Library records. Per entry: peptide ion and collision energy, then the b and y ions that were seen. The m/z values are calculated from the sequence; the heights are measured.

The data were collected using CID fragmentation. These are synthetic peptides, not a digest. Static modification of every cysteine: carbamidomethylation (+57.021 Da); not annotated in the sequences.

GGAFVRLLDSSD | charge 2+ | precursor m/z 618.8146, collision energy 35
221.077   110 <y2>; 308.109   80 <y3>; 333.156   30 <b4>; 403.206   10 <y7^2>; 407.750   40 <b8^2>
423.136   340 <y4>; 432.224   80 <b5>; 452.740   20 <y8^2>; 465.264   20 <b9^2>; 508.780   70 <b10^2>
526.275   90 <y9^2>; 536.220   100 <y5>; 552.296   509 <b11^2>; 561.793   240 <y10^2>; 588.325   240 <b6>
590.304   669 <y11^2>; 649.304   100 <y6>; 701.409   80 <b7>; 805.405   120 <y7>; 814.493   999 <b8>
904.473   110 <y8>; 929.520   320 <b9>; 1016.552   170 <b10>; 1051.542   10 <y9>; 1103.584   20 <b11>

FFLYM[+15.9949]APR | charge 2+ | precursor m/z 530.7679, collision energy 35
175.119   30 <y1>; 245.626   10 <y4^2>; 272.172   460 <y2>; 295.144   490 <b2>; 343.209   100 <y3>
383.699   130 <y6^2>; 408.228   170 <b3>; 457.234   60 <y7^2>; 490.244   170 <y4>; 571.292   40 <b4>
653.308   519 <y5>; 718.327   70 <b5>; 766.392   999 <y6>; 789.364   250 <b6>; 913.460   40 <y7>

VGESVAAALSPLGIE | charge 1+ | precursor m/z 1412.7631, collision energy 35
528.303   140 <y5>; 614.314   20 <b7>; 615.335   180 <y6>; 685.352   70 <b8>; 728.419   70 <y7>
798.436   200 <b9>; 799.456   130 <y8>; 870.493   120 <y9>; 885.468   300 <b10>; 941.530   90 <y10>
982.520   40 <b11>; 1040.599   20 <y11>; 1095.604   160 <b12>; 1127.631   20 <y12>; 1152.626   280 <b13>
1256.673   20 <y13>; 1265.710   999 <b14>

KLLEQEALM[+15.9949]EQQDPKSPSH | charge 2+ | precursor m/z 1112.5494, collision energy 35
340.162   64 <y3>; 427.194   129 <y4>; 536.789   64 <b9^2>; 555.289   64 <y5>; 576.768   64 <y10^2>
612.372   129 <b5>; 652.341   902 <y6>; 729.369   97 <b12^2>; 741.414   97 <b6>; 767.368   64 <y7>
812.451   64 <b7>; 870.896   129 <y15^2>; 925.535   161 <b8>; 942.972   64 <b16^2>; 1035.015   129 <b18^2>
1048.502   451 <y18^2>; 1072.571   64 <b9>; 1152.528   64 <y10>; 1299.563   32 <y11>; 1329.672   32 <b11>
1412.647   64 <y12>; 1457.730   64 <b12>; 1483.685   32 <y13>; 1572.757   999 <b13>; 1797.905   64 <b15>
1884.937   32 <b16>

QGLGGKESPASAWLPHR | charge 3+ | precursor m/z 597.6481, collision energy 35
175.119   40 <y1>; 205.119   30 <y3^2>; 261.661   20 <y4^2>; 299.171   40 <b3>; 312.178   20 <y2>
354.701   90 <y5^2>; 356.193   20 <b4>; 379.196   20 <b8^2>; 390.219   40 <y6^2>; 409.231   999 <y3>
413.214   20 <b5>; 427.722   10 <b9^2>; 433.735   80 <y7^2>; 463.241   30 <b10^2>; 469.254   20 <y8^2>
506.757   60 <b11^2>; 517.780   90 <y9^2>; 522.315   350 <y4>; 541.309   40 <b6>; 542.275   100 <b12^2>
561.296   80 <y10^2>; 625.817   10 <y11^2>; 635.315   170 <b13^2>; 670.352   30 <b7>; 689.865   20 <y12^2>
691.857   120 <b14^2>; 708.394   430 <y5>; 718.376   70 <y13^2>; 740.383   90 <b15^2>; 746.886   260 <y14^2>
757.384   60 <b8>; 779.431   100 <y6>; 803.428   130 <y15^2>; 808.913   50 <b16^2>; 831.939   20 <y16^2>
866.463   100 <y7>; 925.474   10 <b10>; 937.500   30 <y8>; 1083.543   30 <b12>

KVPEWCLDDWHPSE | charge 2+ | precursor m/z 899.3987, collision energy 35
332.145   180 <y3>; 454.266   20 <b4>; 469.204   40 <y4>; 640.345   20 <b5>; 655.283   250 <y5>
672.769   10 <y10^2>; 733.830   190 <b11^2>; 770.310   120 <y6>; 782.356   20 <b12^2>; 785.817   999 <y12^2>
800.376   20 <b6>; 825.872   60 <b13^2>; 835.351   160 <y13^2>; 885.337   60 <y7>; 913.460   10 <b7>
998.421   50 <y8>; 1028.487   110 <b8>; 1143.514   370 <b9>; 1158.452   90 <y9>; 1329.593   70 <b10>
1344.531   100 <y10>; 1466.652   360 <b11>; 1570.627   210 <y12>; 1669.695   10 <y13>